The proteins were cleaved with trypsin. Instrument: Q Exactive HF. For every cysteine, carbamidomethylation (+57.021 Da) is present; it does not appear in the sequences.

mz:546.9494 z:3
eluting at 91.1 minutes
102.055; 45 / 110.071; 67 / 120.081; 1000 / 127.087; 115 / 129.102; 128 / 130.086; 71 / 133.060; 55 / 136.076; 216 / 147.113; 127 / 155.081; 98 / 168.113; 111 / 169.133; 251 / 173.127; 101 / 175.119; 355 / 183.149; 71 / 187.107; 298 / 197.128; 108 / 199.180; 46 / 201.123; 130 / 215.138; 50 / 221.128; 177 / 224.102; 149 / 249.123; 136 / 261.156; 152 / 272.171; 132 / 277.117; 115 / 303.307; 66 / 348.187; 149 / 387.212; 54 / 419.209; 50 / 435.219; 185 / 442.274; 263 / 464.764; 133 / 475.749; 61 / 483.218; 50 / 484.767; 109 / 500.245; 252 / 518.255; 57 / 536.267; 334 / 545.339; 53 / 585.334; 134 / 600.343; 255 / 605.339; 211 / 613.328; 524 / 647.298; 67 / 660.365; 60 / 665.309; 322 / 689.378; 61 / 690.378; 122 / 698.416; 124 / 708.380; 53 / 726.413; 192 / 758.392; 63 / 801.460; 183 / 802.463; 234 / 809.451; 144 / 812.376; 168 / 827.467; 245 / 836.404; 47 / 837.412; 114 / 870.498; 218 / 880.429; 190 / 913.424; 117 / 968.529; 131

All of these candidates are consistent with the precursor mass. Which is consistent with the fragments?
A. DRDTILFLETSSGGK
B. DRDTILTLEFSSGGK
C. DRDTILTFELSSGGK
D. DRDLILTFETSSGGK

Option D.

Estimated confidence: 0.99
Fragment ions: 147.11 is y1, 261.16 is y3, 348.19 is y4, 435.22 is y5, 536.27 is y6, 665.31 is y7, 812.38 is y8, 913.42 is y9, 500.25 is b4, 613.33 is b5, 726.41 is b6, 827.47 is b7, 129.10 is y1-H2O, 130.09 is y1-NH3, 187.11 is y2-NH3, 518.26 is y6-H2O, 647.30 is y7-H2O, 483.22 is b4-NH3, 809.45 is b7-H2O, 585.33 is a5, 698.42 is a6, 197.13 is int. LT-H2O, 215.14 is int. LT, 221.13 is int. TF-CO, 249.12 is int. TF, 277.12 is int. FE, 102.06 is imm E, 120.08 is imm F